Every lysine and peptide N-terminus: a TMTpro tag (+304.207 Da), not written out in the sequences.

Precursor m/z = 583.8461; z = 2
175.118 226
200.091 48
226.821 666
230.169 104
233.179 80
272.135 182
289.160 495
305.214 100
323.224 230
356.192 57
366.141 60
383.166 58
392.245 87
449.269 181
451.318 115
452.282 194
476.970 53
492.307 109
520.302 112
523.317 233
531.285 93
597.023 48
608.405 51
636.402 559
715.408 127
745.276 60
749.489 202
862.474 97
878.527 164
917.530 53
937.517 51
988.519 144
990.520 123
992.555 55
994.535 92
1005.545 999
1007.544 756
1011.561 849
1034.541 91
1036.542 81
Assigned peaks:
  175.12 y1
  272.14 y2-NH3
  289.16 y2
  305.21 tag ion
  452.28 b1
  523.32 b2
  531.29 y4
  608.41 a3
  636.40 b3
  715.41 y6
  749.49 b4
  878.53 b5
Top candidate: FALIENR
ID confidence: 99%
Modifications: only the fixed ones
Chemical formula: C47[13C]7H88N12[15N]2O14
Monoisotopic mass: 1165.6780 Da
Backbone bonds with an ion: 6 of 6

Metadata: Proteins were cut into peptides with trypsin. Instrument | Orbitrap Fusion Lumos.